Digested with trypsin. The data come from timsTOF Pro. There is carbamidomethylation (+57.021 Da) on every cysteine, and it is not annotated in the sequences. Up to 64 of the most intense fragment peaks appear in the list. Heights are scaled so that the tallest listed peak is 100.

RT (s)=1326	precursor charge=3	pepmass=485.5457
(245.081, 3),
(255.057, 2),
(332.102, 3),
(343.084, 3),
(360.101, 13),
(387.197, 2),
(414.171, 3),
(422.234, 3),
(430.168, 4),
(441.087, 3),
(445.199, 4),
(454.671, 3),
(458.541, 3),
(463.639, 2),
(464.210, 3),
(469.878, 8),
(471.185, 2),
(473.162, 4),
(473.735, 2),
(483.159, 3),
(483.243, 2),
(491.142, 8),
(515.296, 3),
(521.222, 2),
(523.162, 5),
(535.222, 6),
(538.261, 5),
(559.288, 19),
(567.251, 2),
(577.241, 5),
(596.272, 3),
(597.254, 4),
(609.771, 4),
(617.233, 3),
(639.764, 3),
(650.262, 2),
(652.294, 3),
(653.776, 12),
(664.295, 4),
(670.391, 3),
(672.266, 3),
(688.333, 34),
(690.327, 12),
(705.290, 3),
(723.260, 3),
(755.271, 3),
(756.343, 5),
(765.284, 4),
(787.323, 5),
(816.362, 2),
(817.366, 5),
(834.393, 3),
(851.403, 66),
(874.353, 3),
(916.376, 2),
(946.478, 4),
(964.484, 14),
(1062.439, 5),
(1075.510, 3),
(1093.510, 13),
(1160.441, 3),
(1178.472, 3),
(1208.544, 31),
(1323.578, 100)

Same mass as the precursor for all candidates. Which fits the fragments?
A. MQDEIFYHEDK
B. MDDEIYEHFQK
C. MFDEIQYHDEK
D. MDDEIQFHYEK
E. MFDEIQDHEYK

B. Matches among the b and y ions: 2 for A, 9 for B, 1 for C, 6 for D and 1 for E.

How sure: almost certain, 99%
Peak labels:
y_10: 1323.578
y_6: 851.403
y_5: 688.333
y_9: 1208.544
y_4: 559.288
y_7: 964.484
int DDE: 360.101
y_8: 1093.510
y_10-NH3^2: 653.776
b_4: 491.142
y_8-H2O^2: 538.261
int YEH: 430.168
y_7-H2O: 946.478
y_3: 422.234
int EHF: 414.171
y_6-NH3: 834.393
y_8-H2O: 1075.510
y_9-NH3^2: 596.272
int DEIY: 521.222
y_7-H2O^2: 473.735